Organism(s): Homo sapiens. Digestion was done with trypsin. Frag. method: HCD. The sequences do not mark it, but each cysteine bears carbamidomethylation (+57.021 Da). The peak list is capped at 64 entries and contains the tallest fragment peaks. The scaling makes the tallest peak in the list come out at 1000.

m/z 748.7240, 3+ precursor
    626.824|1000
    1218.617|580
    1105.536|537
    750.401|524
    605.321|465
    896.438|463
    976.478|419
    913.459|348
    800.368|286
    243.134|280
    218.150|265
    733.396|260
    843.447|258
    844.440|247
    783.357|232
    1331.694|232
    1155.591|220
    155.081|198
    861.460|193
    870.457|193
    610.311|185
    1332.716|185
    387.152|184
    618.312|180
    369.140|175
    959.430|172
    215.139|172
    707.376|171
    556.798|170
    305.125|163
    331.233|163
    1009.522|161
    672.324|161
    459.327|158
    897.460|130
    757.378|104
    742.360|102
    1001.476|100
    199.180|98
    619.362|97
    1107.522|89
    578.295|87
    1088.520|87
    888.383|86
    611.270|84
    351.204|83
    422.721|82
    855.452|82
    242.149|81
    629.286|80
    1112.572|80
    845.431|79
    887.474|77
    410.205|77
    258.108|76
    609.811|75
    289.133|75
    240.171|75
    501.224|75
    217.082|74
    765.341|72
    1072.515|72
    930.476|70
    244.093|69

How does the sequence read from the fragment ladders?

The 3+ precursor at m/z 748.7240 corresponds to a neutral mass of 2243.150 Da.

Series: y; read from: C-terminus; start: water plus a proton (19.018):
y2 218.150: +199.132 = a gap (could be A + K, in either order)
y3 331.233: +113.083 = L/I
y4 459.327: +128.094 = K
y5 619.362: +160.035 = C(+57.02)
y6 733.396: +114.034 = N
y7 861.460: +128.064 = Q
y8 976.478: +115.018 = D
y9 1105.536: +129.058 = E
y10 1218.617: +113.081 = L/I
y11 1331.694: +113.077 = L/I
Going from the last y ion to the whole peptide (MH+): 912.46 = a gap, not read here

b series, reading in from the N-terminus, initial value a proton (1.007):
b? 672.324: +671.317 = a gap, not read here
b? 800.368: +128.044 = Q
b? 913.459: +113.091 = L/I

The steps fix [671.317]QLLLEDQNCKL[199.132], where a mass stands for residues that they leave open. L is written for L/I.

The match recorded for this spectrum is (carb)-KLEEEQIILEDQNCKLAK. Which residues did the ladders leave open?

671.317: (carb)-KLEEE, 671.313 by calculation
199.132: AK, 199.132 by calculation
Its calculated mass is 2243.147 Da, and the precursor gives 2243.150.

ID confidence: 99%
Fragment ions: 1218.62 y10+; 1105.54 y9+; 896.44 b7-NH3+; 976.48 y8+; 913.46 b7+; 800.37 b6+; 243.13 int. LE; 218.15 y2+; 733.40 y6+; 844.44 y7-NH3+; 783.36 b6-NH3+; 1331.69 y11+; 861.46 y7+; 387.15 int. EEQ; 369.14 int. EEQ-H2O; 215.14 int. LE-CO; 331.23 y3+; 1009.52 b8-NH3+; 672.32 b5+; 459.33 y4+; 619.36 y5+; 1088.52 y9-NH3+; 422.72 y7-NH3++; 242.15 int. QI; 258.11 int. EQ; 609.81 y10++; 289.13 int. CK; 244.09 int. DQ